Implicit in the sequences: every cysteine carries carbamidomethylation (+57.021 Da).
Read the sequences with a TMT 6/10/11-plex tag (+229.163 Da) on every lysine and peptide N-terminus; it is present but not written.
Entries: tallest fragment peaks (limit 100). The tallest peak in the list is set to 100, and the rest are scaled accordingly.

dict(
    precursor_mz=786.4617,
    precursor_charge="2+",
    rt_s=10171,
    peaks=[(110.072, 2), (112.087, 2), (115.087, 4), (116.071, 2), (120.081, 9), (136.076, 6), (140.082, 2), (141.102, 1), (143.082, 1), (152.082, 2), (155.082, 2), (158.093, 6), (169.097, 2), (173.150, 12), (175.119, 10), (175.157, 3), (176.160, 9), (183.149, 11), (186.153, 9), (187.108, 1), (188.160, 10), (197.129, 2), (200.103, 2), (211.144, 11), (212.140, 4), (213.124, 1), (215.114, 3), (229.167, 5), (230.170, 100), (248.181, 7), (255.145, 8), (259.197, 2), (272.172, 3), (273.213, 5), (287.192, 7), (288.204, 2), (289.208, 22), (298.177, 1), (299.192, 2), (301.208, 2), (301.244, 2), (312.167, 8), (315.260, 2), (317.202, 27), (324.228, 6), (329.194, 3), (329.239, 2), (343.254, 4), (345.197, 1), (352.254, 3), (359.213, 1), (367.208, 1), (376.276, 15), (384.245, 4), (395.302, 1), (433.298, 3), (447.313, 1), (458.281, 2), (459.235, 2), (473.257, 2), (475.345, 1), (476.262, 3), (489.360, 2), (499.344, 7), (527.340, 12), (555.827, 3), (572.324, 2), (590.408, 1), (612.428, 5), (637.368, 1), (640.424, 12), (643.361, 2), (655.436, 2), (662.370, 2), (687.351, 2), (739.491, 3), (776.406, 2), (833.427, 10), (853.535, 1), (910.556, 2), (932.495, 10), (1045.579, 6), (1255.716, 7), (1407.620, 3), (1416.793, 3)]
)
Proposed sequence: SPLLVGGGVSFGPR (prob. 99%)
Modifications: only the fixed ones
Molecular formula: C69[13C]4H119N18[15N]O19
Share of listed intensity explained: 58%
Cleavages seen: 11 of 13
Protein's organism: Emiliania huxleyi
Stretches of unproven order: P2-L3, V9-S10
Ion assignments: 230.170 (intact tag), 317.202 (b1), 289.208 (a1), 640.424 (b4), 527.340 (b3), 175.119 (y1), 833.427 (y9), 932.495 (y10), 120.081 (imm(F)), 312.167 (y3-NH3), 255.145 (y2-NH3), 499.344 (a3), 1255.716 (y13), 324.228 (PLL internal), 1045.579 (y11), 158.093 (y1-NH3), 612.428 (a4), 272.172 (y2), 739.491 (b5), 329.194 (y3), 476.262 (y4), 776.406 (y8), 459.235 (y4-NH3), 910.556 (b8), 112.087 (imm(R-NH3)), 853.535 (b7)

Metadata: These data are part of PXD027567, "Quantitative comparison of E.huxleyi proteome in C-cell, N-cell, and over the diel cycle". Sample: Emiliania huxleyi. Enzyme used for proteolysis: trypsin. Spectra from Q Exactive HF, fragmentation method HCD.